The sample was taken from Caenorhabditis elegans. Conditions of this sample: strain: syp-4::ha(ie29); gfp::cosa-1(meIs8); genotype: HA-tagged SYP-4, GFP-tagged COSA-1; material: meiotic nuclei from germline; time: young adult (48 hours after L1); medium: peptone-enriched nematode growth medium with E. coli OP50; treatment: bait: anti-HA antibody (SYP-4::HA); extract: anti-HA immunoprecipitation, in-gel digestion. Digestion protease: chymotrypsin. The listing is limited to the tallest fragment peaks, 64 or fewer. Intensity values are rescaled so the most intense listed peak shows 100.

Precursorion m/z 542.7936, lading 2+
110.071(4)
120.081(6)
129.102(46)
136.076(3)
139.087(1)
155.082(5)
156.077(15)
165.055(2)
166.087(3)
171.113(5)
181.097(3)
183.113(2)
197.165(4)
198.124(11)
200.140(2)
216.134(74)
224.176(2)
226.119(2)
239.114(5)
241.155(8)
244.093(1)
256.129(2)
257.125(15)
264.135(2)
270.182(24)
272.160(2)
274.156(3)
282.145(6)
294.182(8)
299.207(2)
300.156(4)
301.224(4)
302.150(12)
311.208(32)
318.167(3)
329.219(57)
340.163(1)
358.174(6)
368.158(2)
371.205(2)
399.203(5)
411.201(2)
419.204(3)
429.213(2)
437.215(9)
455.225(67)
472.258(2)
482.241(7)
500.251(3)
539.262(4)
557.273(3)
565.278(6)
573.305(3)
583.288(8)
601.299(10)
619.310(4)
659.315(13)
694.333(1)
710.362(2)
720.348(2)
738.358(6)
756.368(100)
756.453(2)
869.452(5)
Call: SKIPGFPTTH
Probability correct: 99%
Modified residues: none; Chemical formula: C50H77N13O14; Calculated monoisotopic mass: 1083.5713 Da; Mass error: +1.2 ppm; Share of listed intensity explained: 72%; Bonds covered: 7 of 9; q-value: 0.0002; Protein: Purine nucleoside phosphorylase (pnp-1, U4PSA1); Protein positions: 86-95; Taxon: Caenorhabditis elegans; Observed mass: 1083.573 Da
Fragment annotation: y1 (156.077), y2 (257.125), y3 (358.174), y4 (455.225), y6 (659.315), y7 (756.368), y8 (869.452), b2 (216.134), b3 (329.219), y2-H2O (239.114), y3-H2O (340.163), y4-H2O (437.215), y7-H2O (738.358), b2-H2O (198.124), b3-H2O (311.208), a3 (301.224), int PG (155.082), int PTT-H2O (282.145), int PTT (300.156), int PGF (302.150), int PGFP (399.203), int PGFPT (500.251), int PGFPTT (601.299), H immonium (110.071), F immonium (120.081)